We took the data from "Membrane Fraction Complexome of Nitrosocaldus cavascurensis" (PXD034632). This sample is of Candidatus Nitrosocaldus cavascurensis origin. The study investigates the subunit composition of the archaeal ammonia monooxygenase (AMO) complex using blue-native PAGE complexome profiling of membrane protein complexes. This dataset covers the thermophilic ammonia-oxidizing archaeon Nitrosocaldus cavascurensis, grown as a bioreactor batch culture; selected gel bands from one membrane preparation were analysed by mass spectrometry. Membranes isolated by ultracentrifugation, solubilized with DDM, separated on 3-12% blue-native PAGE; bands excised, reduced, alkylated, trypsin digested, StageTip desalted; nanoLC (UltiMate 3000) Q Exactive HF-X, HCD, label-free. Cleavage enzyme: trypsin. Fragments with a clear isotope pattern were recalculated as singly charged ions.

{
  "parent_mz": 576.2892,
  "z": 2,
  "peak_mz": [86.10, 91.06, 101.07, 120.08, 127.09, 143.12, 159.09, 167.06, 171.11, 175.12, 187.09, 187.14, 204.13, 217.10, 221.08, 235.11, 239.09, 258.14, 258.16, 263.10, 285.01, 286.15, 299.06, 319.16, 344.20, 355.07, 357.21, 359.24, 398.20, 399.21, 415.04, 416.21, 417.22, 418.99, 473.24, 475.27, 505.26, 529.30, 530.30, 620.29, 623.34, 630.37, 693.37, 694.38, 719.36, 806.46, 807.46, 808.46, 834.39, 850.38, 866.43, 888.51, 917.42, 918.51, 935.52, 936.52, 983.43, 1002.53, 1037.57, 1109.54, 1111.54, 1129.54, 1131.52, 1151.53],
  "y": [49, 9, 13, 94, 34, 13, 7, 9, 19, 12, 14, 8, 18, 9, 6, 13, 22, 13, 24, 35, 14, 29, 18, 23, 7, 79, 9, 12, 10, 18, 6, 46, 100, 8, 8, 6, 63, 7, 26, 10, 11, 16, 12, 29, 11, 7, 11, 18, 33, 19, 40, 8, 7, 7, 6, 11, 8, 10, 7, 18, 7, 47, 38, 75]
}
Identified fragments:
505.26	y5
620.29	y6
719.36	y7
866.43	y8
286.15	b2
258.16	a2
120.08	immonium F
159.09	immonium W
Match: VWFVDPSSSK
Match probability: 0.90
Mods: none; Molecular formula: C54H78N12O16; Matched intensity: 20%; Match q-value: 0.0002; Source protein: Putative Copper resistance D domain protein (NCAV_1576, A0A2K5ASY5); Protein positions: 646-655; Species: Candidatus Nitrosocaldus; Order not fixed by the main ion series: V1-W2, P6-K10